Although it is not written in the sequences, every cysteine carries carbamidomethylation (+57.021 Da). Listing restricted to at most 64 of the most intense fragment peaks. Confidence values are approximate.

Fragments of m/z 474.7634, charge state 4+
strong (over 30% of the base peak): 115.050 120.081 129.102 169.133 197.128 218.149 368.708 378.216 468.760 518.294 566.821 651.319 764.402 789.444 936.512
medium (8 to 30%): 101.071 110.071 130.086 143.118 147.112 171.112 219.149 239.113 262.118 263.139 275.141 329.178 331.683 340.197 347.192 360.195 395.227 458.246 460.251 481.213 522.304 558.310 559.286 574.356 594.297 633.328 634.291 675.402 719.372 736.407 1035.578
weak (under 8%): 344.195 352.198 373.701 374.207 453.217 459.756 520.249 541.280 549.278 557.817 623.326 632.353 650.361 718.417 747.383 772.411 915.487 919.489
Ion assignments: 101.071: imm Q, 110.071: imm H, 115.050: b2, 120.081: imm F, 129.102: y1-H2O, 130.086: y1-NH3, 143.118: internal-LG-CO, 147.112: y1, 169.133: internal-PV-CO, 171.112: internal-LG, 197.128: internal-PV, 218.149: y2, 239.113: internal-TH, 262.118: internal-FN, 329.178: y3-H2O, 344.195: internal-PVF, 347.192: y3, 352.198: internal-THL, 373.701: b8-H2O++, 378.216: y10+++, 395.227: y7++, 453.217: a5, 459.756: y8-H2O++, 460.251: y8-NH3++, 468.760: y8++, 481.213: b5, 518.294: y9++, 557.817: y10-H2O++, 558.310: y10-NH3++, 559.286: internal-PVFNT, 566.821: y10++, 574.356: y5, 594.297: b6, 623.326: a7, 634.291: b7-NH3, 651.319: b7, 675.402: y6, 736.407: a8, 747.383: b8-NH3, 764.402: b8, 772.411: y7-NH3, 789.444: y7, 919.489: y8-NH3, 936.512: y8, 1035.578: y9
Plausible peptides:
* GGQTHLGLPVFNTVKEAK [0.99]
Modifications: none; Formula: C85H138N24O25; Monoisotopic mass: 1895.0265 Da; Error: -1.1 ppm; Intensity explained: 83%; Cleavages seen: 13 of 17; Species: Homo sapiens

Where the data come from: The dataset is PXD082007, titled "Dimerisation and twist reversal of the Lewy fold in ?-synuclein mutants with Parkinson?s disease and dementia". Sample species: Homo sapiens. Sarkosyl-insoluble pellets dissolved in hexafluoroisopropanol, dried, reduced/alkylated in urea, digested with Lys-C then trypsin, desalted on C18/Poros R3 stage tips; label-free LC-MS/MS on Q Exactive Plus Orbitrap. Sample details: material: brain; extract: sarkosyl-insoluble fraction; method: label-free LC-MS/MS, Q Exactive Plus. The peptides come from proteins digested with trypsin. Tandem mass spectra were obtained by HCD.